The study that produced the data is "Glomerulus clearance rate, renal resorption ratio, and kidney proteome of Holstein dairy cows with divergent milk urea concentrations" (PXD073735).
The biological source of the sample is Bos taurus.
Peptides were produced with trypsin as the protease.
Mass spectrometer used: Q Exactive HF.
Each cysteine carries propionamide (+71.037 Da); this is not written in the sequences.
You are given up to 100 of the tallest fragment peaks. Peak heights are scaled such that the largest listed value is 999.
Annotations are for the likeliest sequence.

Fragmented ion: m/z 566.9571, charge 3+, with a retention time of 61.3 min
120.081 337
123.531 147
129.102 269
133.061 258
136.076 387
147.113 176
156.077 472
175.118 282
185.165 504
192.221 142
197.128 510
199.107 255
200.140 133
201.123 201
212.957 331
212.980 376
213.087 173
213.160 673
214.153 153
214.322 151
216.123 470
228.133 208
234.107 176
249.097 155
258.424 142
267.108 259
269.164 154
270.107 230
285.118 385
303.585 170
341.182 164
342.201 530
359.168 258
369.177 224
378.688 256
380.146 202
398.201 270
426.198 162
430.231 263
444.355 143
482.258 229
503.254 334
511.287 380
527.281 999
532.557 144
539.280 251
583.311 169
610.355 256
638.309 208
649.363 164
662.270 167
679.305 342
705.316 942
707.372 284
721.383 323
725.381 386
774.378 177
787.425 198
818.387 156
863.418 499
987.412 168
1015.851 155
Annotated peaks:
129.10,y1-H2O+
136.08,imm. Y
147.11,y1+
213.09,b2+
270.11,b3+
341.18,a4+
369.18,b4+
430.23,y4+
482.26,b5+
527.28,y5+
583.31,b6+
707.37,y7-H2O+
725.38,y7+
Possible sequences:
1. DPGVITYDLPTPPGEK: secure
Mods: none | Molecular formula: C77H119N17O26 | Mass error: -1.0 ppm | Share of listed intensity explained: 22% | Bond coverage: 9 of 15 | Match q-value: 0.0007 | Species: Bos taurus | Order not shown by the fragments: D1-P2, Y7-L9, P10-T11, P13-E15